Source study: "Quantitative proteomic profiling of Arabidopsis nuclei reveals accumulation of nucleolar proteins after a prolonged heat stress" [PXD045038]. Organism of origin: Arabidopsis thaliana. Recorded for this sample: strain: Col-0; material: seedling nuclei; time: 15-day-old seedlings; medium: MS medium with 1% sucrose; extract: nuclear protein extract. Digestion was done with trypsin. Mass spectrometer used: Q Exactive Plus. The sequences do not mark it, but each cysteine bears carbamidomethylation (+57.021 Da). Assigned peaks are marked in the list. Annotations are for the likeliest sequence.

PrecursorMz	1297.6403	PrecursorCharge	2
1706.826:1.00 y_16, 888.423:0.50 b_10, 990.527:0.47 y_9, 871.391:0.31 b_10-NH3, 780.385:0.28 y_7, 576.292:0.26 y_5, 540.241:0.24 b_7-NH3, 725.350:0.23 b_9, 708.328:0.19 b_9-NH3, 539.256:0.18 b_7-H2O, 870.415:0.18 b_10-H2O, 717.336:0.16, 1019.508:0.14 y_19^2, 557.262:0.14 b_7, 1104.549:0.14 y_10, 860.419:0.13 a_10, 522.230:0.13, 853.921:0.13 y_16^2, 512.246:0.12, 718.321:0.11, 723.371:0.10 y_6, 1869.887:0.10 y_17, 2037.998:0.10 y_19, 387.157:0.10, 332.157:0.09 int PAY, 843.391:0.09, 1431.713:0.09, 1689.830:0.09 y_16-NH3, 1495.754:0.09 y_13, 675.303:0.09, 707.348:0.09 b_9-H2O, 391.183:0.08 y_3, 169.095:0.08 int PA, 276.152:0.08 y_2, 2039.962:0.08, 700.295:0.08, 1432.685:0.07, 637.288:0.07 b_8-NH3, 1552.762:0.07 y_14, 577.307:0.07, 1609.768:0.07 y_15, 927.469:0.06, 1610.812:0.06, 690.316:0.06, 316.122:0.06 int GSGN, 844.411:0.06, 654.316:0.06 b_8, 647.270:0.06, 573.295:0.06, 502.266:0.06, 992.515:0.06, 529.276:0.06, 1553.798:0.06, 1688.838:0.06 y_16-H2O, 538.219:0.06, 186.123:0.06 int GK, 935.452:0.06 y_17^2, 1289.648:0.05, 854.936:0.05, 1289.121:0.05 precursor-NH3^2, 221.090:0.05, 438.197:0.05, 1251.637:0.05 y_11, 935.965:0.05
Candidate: GLAGSGNPAYPGGPFFNPLGFGKDEK
Reliability: near certain
Runners-up: n/a
Elemental formula: C120H172N30O35 | Theoretical neutral mass: 2593.2601 Da | Bond coverage: 15 of 25 | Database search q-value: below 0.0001 | Source protein: Photosystem I chlorophyll a/b-binding protein 3-1, chloroplastic (LHCA3, Q9SY97) | Organism: Arabidopsis thaliana | Neutral mass: 2593.266 Da | Order taken from the database: G1-N7, P14-F15, P18-L19, G22-K23, E25-K26